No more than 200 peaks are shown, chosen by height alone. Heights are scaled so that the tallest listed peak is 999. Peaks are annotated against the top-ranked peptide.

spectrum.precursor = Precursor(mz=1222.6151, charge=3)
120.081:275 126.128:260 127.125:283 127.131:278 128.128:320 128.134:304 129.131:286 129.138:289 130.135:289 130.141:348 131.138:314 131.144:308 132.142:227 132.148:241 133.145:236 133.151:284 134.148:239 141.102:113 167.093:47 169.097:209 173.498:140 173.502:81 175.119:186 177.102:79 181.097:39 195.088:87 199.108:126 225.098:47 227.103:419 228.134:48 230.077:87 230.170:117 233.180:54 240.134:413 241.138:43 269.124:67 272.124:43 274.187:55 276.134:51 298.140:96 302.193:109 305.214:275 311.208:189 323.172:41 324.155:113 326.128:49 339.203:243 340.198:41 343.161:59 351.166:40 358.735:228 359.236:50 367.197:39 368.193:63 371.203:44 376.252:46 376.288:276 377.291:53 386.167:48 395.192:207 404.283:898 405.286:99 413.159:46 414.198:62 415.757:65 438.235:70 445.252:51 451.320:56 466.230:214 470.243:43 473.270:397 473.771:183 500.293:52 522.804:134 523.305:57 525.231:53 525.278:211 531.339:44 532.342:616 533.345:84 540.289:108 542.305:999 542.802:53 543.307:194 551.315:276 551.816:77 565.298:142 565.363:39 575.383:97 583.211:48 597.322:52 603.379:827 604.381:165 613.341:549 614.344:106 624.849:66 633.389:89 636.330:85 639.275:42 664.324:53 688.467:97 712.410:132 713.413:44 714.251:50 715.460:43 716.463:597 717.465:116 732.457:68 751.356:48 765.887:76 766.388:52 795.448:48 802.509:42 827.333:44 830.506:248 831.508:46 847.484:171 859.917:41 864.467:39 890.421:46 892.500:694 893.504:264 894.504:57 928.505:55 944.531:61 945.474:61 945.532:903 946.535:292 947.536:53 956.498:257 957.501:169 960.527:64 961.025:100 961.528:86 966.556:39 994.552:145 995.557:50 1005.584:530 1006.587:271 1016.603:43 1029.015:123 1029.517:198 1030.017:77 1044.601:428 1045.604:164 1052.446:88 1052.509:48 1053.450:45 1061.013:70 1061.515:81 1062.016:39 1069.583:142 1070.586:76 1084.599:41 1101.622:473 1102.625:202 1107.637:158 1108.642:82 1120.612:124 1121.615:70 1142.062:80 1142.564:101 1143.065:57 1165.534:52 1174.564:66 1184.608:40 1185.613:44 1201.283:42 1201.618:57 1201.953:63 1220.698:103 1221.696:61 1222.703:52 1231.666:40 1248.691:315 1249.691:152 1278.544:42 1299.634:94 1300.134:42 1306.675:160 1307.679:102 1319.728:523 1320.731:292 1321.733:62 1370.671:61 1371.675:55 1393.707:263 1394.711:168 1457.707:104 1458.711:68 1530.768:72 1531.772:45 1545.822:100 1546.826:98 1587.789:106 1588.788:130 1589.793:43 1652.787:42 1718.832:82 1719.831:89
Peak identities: 175.12 [y1] | 274.19 [y2] | 445.25 [y4] | 542.31 [y5] | 613.34 [y6] | 712.41 [y7] | 956.50 [y9] | 1069.58 [y10] | 1184.61 [y11] | 1370.67 [y13] | 1457.71 [y14] | 1061.01 [y21^2+] | 404.28 [b1] | 532.34 [b2] | 603.38 [b3] | 716.46 [b4] | 830.51 [b5] | 945.53 [b6] | 1044.60 [b7] | 1101.62 [b8] | 1248.69 [b9] | 1319.73 [b10] | 1545.82 [b12] | 371.20 [y3-17] | 525.28 [y5-17] | 795.45 [y8-64] | 892.50 [y9-64] | 470.24 [y9-17^2+] | 1005.58 [y10-64] | 1120.61 [y11-64] | 1306.68 [y13-64] | 1393.71 [y14-64] | 1530.77 [y15-64] | 1587.79 [y16-64] | 1718.83 [y17-64] | 1029.02 [y21-64^2+] | 1052.51 [y21-17^2+] | 928.51 [b6-17] | 1084.60 [b8-17] | 1231.67 [b9-17] | 376.29 [a1] | 575.38 [a3] | 688.47 [a4] | 802.51 [a5] | 1016.60 [a7] | 1220.70 [a9] | 1201.28 [precursor-64^3+] | 141.10 [internal-AP-28] | 167.09 [internal-GH-28] | 169.10 [internal-AP] | 195.09 [internal-GH] | 199.11 [internal-PE-28] | 225.10 [internal-HS] | 227.10 [internal-PE] | 228.13 [internal-LN] | 230.08 [internal-ND] | 240.13 [internal-PAA] | 269.12 [internal-PGN] | 272.12 [internal-DVG] | 276.13 [internal-GFA] | 298.14 [internal-APE] | 324.16 [internal-PEP] | 326.13 [internal-MGH] | 339.20 [internal-PAAV] | 343.16 [internal-LND] | 368.19 [internal-PGNV] | 386.17 [internal-NDVG] | 395.19 [internal-APEP] | 413.16 [internal-MGHS] | 414.20 [internal-ALND] | 466.23 [internal-PEPAA] | 565.30 [internal-PEPAAV] | 120.08 [imm. F] | 305.21 [whole tag] | 126.13 [tag reporter] | 127.13 [tag reporter] | 127.13 [tag reporter] | 128.13 [tag reporter] | 128.13 [tag reporter] | 129.13 [tag reporter] | 129.14 [tag reporter] | 130.14 [tag reporter] | 130.14 [tag reporter] | 131.14 [tag reporter] | 131.14 [tag reporter] | 132.14 [tag reporter] | 132.15 [tag reporter] | 133.15 [tag reporter] | 133.15 [tag reporter] | 134.15 [tag reporter] | 241.14 [internal-PAA 13C] | 377.29 [a1 13C] | 405.29 [b1 13C] | 533.35 [b2 13C] | 543.31 [y5 13C] | 604.38 [b3 13C] | 614.34 [y6 13C] | 713.41 [y7 13C] | 717.47 [b4 13C] | 831.51 [b5 13C] | 893.50 [y9-64 13C] | 894.50 [y9-64 13C2] | 946.54 [b6 13C] | 947.54 [b6 13C2] | 957.50 [y9 13C] | 1006.59 [y10-64 13C] | 1029.52 [y21-64^2+ 13C] | 1030.02 [y21-64^2+ 13C2] | 1045.60 [b7 13C] | 1061.52 [y21^2+ 13C] | 1062.02 [y21^2+ 13C2] | 1070.59 [y10 13C] | 1102.63 [b8 13C] | 1121.62 [y11-64 13C] | 1185.61 [y11 13C] | 1201.62 [precursor-64^3+ 13C] | 1201.95 [precursor-64^3+ 13C2] | 1221.70 [a9 13C] | 1222.70 [a9 13C2] | 1249.69 [b9 13C] | 1307.68 [y13-64 13C] | 1320.73 [b10 13C] | 1321.73 [b10 13C2] | 1371.68 [y13 13C] | 1394.71 [y14-64 13C] | 1458.71 [y14 13C] | 1531.77 [y15-64 13C] | 1546.83 [b12 13C] | 1588.79 [y16-64 13C] | 1589.79 [y16-64 13C2] | 1719.83 [y17-64 13C]
Peptide matches:
* (+304.21)-VQALNDVGFAPEPAAVMGHSGEDLPM(+15.99)VAPGNVR, 0.99
Error: -1.8 ppm; Explained intensity: 81%; Observed mass: 3664.823 Da; Residues whose order the peaks leave open: P11-E12, P13-H19, G21-E22, P25-M26, G30-N31

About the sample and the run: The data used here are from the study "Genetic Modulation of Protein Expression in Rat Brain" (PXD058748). The analysed material came from Rattus norvegicus. Sample conditions: material: whole brain. Protease used: trypsin. Fragment spectra were generated by HCD and measured on Orbitrap Fusion.